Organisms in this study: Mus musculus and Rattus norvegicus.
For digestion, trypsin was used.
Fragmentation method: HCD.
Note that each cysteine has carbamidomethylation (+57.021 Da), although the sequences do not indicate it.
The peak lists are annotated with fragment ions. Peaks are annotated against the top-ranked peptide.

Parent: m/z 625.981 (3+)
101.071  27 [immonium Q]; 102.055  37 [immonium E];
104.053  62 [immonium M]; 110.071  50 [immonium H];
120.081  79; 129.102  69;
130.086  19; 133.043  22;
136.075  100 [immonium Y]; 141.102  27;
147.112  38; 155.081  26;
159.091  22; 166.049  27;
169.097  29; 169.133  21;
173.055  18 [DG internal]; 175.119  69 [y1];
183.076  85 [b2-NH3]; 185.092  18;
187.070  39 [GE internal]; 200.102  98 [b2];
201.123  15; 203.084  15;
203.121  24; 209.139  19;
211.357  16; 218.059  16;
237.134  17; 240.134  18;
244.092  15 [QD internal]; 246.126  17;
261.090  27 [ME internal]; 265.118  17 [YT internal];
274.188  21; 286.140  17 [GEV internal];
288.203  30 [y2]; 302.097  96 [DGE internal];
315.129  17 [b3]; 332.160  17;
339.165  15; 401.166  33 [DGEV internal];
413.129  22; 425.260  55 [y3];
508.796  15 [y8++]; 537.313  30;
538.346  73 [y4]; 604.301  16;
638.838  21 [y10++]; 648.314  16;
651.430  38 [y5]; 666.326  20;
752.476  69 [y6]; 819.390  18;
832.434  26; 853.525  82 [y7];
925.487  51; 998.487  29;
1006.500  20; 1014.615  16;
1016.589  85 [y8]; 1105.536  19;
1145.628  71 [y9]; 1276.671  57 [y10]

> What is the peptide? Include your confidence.
1. AQDGEVMEYTTILHLR: 99%

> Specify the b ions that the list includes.
b2 and b3.